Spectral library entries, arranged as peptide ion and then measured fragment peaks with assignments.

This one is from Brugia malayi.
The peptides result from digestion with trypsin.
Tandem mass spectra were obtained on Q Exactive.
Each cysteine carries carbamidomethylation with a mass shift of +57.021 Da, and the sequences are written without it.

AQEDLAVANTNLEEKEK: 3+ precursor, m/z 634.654
101.071 <16> "imm(Q)"; 102.055 <20> "imm(E)"; 120.081 <11>; 129.102 <80> "y(1)-H2O"; 136.075 <12>
143.117 <31> "internal AV-CO"; 147.113 <15> "y(1)"; 155.081 <15>; 166.050 <36>; 171.076 <10>
171.112 <19> "internal AV"; 173.128 <11>; 175.118 <11>; 181.060 <10>; 183.076 <73> "b(2)-NH3"
185.128 <11> "internal LA"; 198.087 <10> "internal NT-H2O"; 199.070 <11>; 200.102 <100> "b(2)"; 200.139 <11> "internal NL-CO"
201.123 <49> "internal DL-CO"; 216.098 <21> "internal NT"; 217.081 <13> "internal ED-CO"; 227.066 <18> "internal ED-H2O"; 228.134 <11> "internal NL"
229.118 <29> "internal DL"; 240.098 <9>; 240.133 <27>; 241.081 <21>; 245.076 <49> "internal ED"
258.145 <27> "y(2)-H2O"; 276.155 <15> "y(2)"; 300.155 <31> "internal DLA"; 312.155 <12>; 340.149 <22> "internal EDL-H2O"
356.108 <16>; 358.159 <25> "internal EDL"; 404.249 <22> "y(3)"; 411.186 <11>; 429.198 <16> "internal EDLA"
441.196 <12>; 469.192 <17>; 528.264 <10>; 588.296 <11> "y(10)++"; 604.967 <11>
605.639 <10>; 629.312 <18> "y(11)-NH3++"; 637.830 <11> "y(11)++"; 662.333 <11> "y(5)"; 673.349 <20> "y(12)++"
673.851 <22> "y(12)++ iso1"; 775.415 <12> "y(6)"; 787.401 <15> "y(14)++"; 787.904 <25> "y(14)++ iso1"; 843.420 <10> "y(15)-NH3++"
851.927 <77> "y(15)++"; 889.460 <10> "y(7)"; 907.437 <15> "y(16)-NH3++"; 990.503 <14> "y(8)"; 1104.548 <17> "y(9)"
1158.557 <11> "y(10)-NH3"; 1175.592 <25> "y(10)"; 1274.650 <12> "y(11)"; 1345.682 <9> "y(12)"
Posterior probability: 99%

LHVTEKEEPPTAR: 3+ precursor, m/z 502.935
102.055 <21> "imm(E)"; 110.071 <86> "imm(H)"; 116.070 <6>; 120.080 <8>; 129.101 <63>
136.075 <6>; 138.065 <5>; 146.059 <6>; 158.091 <6> "y(1)-NH3"; 166.060 <39>
171.111 <6> "internal PT-CO"; 172.954 <35>; 174.951 <16>; 175.118 <28> "y(1)"; 178.133 <17>
181.096 <7> "internal PT-H2O"; 183.054 <7>; 183.111 <6> "internal VT-H2O"; 195.111 <11> "internal PP"; 199.106 <6> "internal PT"
201.122 <6> "internal VT"; 203.101 <7> "internal TE-CO"; 209.090 <7>; 209.138 <18> "internal HV-CO"; 222.630 <12> "y(4)++"
223.154 <23> "a(2)"; 231.096 <6> "internal TE"; 234.122 <33>; 237.133 <17> "internal HV"; 240.133 <17>
251.148 <89> "b(2)"; 271.097 <6>; 271.156 <42> "y(5)++"; 310.980 <26>; 312.977 <24>
332.935 <12>; 347.201 <7> "y(3)"; 350.216 <22> "b(3)"; 353.677 <6>; 369.174 <7>
384.220 <5>; 427.227 <9> "y(4)-NH3"; 444.253 <56> "y(4)"; 461.055 <9>; 462.057 <17>
462.856 <6>; 465.237 <36> "y(12)+++"; 470.219 <5>; 481.272 <6>; 483.745 <15> "b(8)++"
488.230 <5> "internal TEKE"; 524.277 <9> "y(5)-NH3"; 532.271 <5> "b(9)++"; 541.305 <100> "y(5)"; 569.288 <7>
579.289 <9> "y(10)++"; 579.789 <10> "y(10)++ iso1"; 580.300 <5> "b(5)"; 587.299 <6>; 628.823 <46> "y(11)++"
670.347 <19> "y(6)"; 716.343 <7>; 799.389 <18> "y(7)"; 966.484 <8> "b(8)"
Posterior probability: 99%

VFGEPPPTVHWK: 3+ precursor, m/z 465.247
101.071 <3>; 102.055 <21> "imm(E)"; 103.054 <4>; 110.071 <45> "imm(H)"; 120.081 <100> "imm(F)"
126.055 <8>; 129.102 <22> "y(1)-H2O"; 130.086 <7> "y(1)-NH3"; 136.076 <7>; 140.071 <3>
141.066 <4>; 147.113 <10> "y(1)"; 155.081 <4>; 158.092 <4>; 159.076 <7> "internal GE-CO"
159.092 <14> "imm(W)"; 162.102 <3>; 167.118 <5> "internal PP-CO"; 169.133 <4>; 175.087 <4>
175.119 <8>; 181.097 <4> "internal PT-H2O"; 183.149 <4>; 187.071 <7> "internal GE"; 195.112 <4> "internal PP"
199.108 <4> "internal PT"; 205.097 <7> "internal FG"; 219.149 <39> "a(2)"; 227.102 <8> "internal EP"; 237.134 <4> "internal VH"
240.133 <3>; 244.165 <4>; 247.144 <14> "b(2)"; 249.098 <5>; 284.123 <7> "internal GEP"
288.170 <4>; 296.149 <4> "internal HW-CO"; 304.165 <6> "b(3)"; 324.145 <4> "internal HW"; 333.191 <8> "y(2)"
334.139 <6> "internal FGE"; 362.024 <9>; 377.220 <3>; 391.234 <4>; 405.214 <3> "a(4)"
407.238 <4>; 408.213 <3>; 432.086 <9>; 432.739 <20> "y(7)++"; 433.208 <4> "b(4)"
435.232 <4> "internal PTVH"; 444.899 <5>; 459.244 <6> "parent-H2O+++"; 470.250 <5> "y(3)"; 472.259 <8> "y(8)-H2O++"
481.265 <80> "y(8)++"; 522.771 <6>; 530.260 <3> "b(5)"; 532.287 <5> "internal PPTVH"; 629.339 <5> "internal PPPTVH"
767.419 <20> "y(6)"; 846.458 <4> "y(7)-H2O"; 864.472 <17> "y(7)"; 961.520 <11> "y(8)"
Posterior probability: 99%

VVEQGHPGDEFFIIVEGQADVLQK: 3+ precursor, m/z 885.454
101.071 <12> "imm(Q)"; 102.055 <11> "imm(E)"; 103.055 <8>; 110.072 <26> "imm(H)"; 120.081 <100> "imm(F)"
129.066 <7>; 129.102 <20> "y(1)-H2O"; 130.087 <11> "y(1)-NH3"; 136.076 <9>; 147.113 <23> "y(1)"
159.076 <6>; 159.092 <6>; 169.061 <7>; 171.076 <7>; 171.149 <18> "a(2)"
175.119 <7>; 185.165 <17> "internal IV-CO"; 186.087 <14> "internal QG"; 199.144 <12> "b(2)"; 199.180 <6>
201.123 <11> "internal VE-CO"; 213.160 <13> "internal IV"; 229.118 <18> "internal VE"; 240.134 <6>; 242.150 <12> "internal LQ"
257.161 <10> "y(2)-H2O"; 258.145 <18> "y(2)-NH3"; 270.108 <7> "internal PGD"; 275.171 <16> "y(2)"; 286.140 <12> "internal VEG"
297.119 <17> "internal EQG-H2O"; 315.129 <8> "internal EQG"; 328.186 <6> "b(3)"; 372.150 <6> "internal GQAD"; 388.255 <26> "y(3)"
483.183 <9>; 487.323 <13> "y(4)"; 598.274 <8> "b(11)++"; 602.350 <17> "y(5)"; 622.271 <8>
622.330 <16> "a(6)"; 650.326 <17> "b(6)"; 657.809 <11>; 671.806 <28> "b(12)++"; 673.387 <19> "y(6)"
678.814 <9>; 728.348 <38> "b(13)++"; 735.357 <7>; 735.859 <7>; 784.890 <26> "b(14)++"
801.446 <10> "y(7)"; 834.426 <9> "b(15)++"; 858.468 <69> "y(8)"; 919.427 <7> "b(9)"; 987.511 <47> "y(9)"
1027.508 <6>; 1048.470 <15> "b(10)"; 1086.579 <39> "y(10)"; 1195.537 <21> "b(11)"; 1199.662 <20> "y(11)"
1314.614 <7> "a(12)"; 1342.606 <39> "b(12)"; 1455.690 <31> "b(13)"; 1568.776 <13> "b(14)"
Posterior probability: 99%

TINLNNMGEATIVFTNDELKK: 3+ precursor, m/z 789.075
101.071 <14>; 102.055 <5> "imm(E)"; 104.053 <5> "imm(M)"; 110.071 <6>; 120.065 <4>
120.080 <34> "imm(F)"; 129.102 <23> "y(1)-H2O"; 130.086 <4> "y(1)-NH3"; 142.122 <8>; 143.117 <6>
147.112 <7> "y(1)"; 155.117 <3>; 159.076 <3> "internal GE-CO"; 169.133 <3>; 171.076 <4>
183.112 <4>; 184.071 <4>; 187.071 <6> "internal GE"; 187.143 <100> "a(2)"; 200.139 <16> "internal IN-CO"
211.107 <5>; 212.066 <5>; 215.138 <29> "b(2)"; 216.097 <3> "internal TN"; 218.095 <3>
219.148 <3>; 228.133 <15> "internal IN"; 229.092 <11> "internal NN"; 230.076 <4> "internal ND"; 244.165 <5>
275.207 <5> "y(2)"; 284.123 <4>; 329.181 <17> "b(3)"; 331.123 <5> "internal TND"; 341.144 <4>
342.177 <4> "internal NLN"; 359.118 <5> "internal NDE"; 388.290 <5> "y(3)"; 460.167 <5> "internal TNDE"; 517.331 <4> "y(4)"
587.255 <3>; 607.233 <3>; 611.560 <3>; 718.359 <5>; 782.918 <3> "y(14)++"
783.406 <7>; 783.728 <3>; 847.446 <12> "y(7)"; 848.928 <5>; 905.449 <3> "y(16)++"
905.950 <4> "y(16)++ iso1"; 962.474 <15> "y(17)++"; 994.517 <17> "y(8)"; 1019.012 <5> "y(18)++"; 1019.517 <8> "y(18)++ iso1"
1067.524 <6> "y(19)-NH3++"; 1076.036 <21> "y(19)++"; 1093.589 <16> "y(9)"; 1206.676 <3> "y(10)"; 1207.668 <3>
1221.007 <3>; 1307.706 <7> "y(11)"; 1564.808 <4> "y(14)"; 2071.492 <3>
Posterior probability: 99%